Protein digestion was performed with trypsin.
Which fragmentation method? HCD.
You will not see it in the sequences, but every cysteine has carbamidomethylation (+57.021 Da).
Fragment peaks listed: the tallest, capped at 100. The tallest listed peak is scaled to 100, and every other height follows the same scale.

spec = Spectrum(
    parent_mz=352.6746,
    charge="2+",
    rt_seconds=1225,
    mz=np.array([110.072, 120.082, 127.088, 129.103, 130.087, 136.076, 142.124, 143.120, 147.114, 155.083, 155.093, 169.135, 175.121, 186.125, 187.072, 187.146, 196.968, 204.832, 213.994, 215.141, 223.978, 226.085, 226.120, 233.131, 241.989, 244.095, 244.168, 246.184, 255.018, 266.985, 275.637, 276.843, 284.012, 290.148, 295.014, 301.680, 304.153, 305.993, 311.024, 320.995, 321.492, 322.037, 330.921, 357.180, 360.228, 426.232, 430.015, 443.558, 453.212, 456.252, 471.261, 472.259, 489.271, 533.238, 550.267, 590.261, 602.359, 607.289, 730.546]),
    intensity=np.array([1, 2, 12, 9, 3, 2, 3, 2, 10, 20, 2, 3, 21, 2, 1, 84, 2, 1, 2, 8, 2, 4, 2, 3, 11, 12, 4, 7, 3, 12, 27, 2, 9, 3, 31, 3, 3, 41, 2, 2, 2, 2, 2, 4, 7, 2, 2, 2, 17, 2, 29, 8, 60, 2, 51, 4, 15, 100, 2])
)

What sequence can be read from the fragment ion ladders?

Precursor record: m/z 352.6746 | charge 2+ | neutral mass 703.335 Da.

y series | from C-terminus | start H2O + H+ (19.018):
y1 175.121: +156.103 = R
y2 290.148: +115.027 = D
y3 453.212: +163.064 = Y
y4 550.267: +97.055 = P
y5 607.289: +57.022 = G
What remains between the final y ion and the whole peptide (MH+)? 97.05 = P

The matching peptide is PGPYDR; 703.329 Da is its calculated mass.

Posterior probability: 98%
Peak identities:
y5: 607.289
y4: 550.267
y4^2+: 275.637
y1: 175.121
b2: 155.083
y3: 453.212
a2: 127.088
y5-17: 590.261
y2: 290.148
y4-17: 533.238
imm. Y: 136.076